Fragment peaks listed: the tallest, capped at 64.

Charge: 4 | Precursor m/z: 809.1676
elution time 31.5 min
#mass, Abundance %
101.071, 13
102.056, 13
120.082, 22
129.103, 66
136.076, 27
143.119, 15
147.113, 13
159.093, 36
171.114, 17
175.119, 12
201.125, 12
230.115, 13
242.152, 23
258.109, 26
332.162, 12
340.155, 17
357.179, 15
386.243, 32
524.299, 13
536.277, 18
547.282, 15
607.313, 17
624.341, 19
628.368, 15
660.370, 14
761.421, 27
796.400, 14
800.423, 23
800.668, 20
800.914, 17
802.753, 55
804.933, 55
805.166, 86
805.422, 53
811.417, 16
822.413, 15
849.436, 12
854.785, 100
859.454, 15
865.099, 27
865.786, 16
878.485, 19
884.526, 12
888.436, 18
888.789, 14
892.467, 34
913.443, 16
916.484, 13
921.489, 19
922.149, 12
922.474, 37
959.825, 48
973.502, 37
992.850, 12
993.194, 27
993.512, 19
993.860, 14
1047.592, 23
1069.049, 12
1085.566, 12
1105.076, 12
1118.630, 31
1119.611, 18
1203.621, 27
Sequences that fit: {"QEVLTAWPTGKEVDFDEAVAYQKELPAAK": "90%"}
Mods: none
Elemental formula: C147H225N35O47
Mass error: +3.7 ppm
Explained intensity: 40%
Bond coverage: 10 of 28
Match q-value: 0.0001
Neutral mass: 3232.641 Da
Identified fragments: {"129.10": "y1-H2O+", "802.75": "y22+++", "959.83": "y26+++", "159.09": "imm W", "386.24": "y4+", "1118.63": "y10+", "136.08": "imm Y", "1203.62": "y22++", "258.11": "b2+", "242.15": "AVA internal", "1047.59": "y9+", "120.08": "imm F", "624.34": "b6-H2O+", "340.16": "b3-NH3+", "811.42": "b7-NH3+", "357.18": "b3+", "628.37": "y6+", "101.07": "a1+", "147.11": "y1+", "230.12": "a2+", "524.30": "y9++", "102.06": "imm E", "884.53": "y8+", "201.13": "y2-NH3+", "992.85": "y27+++", "922.15": "y25+++"}

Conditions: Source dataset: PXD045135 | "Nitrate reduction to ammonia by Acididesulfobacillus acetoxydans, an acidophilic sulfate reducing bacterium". The biological material was derived from Acididesulfobacillus acetoxydans. The proteins had been digested by trypsin. Mass spectrometer: Orbitrap Exploris 480. Fragmentation method: HCD.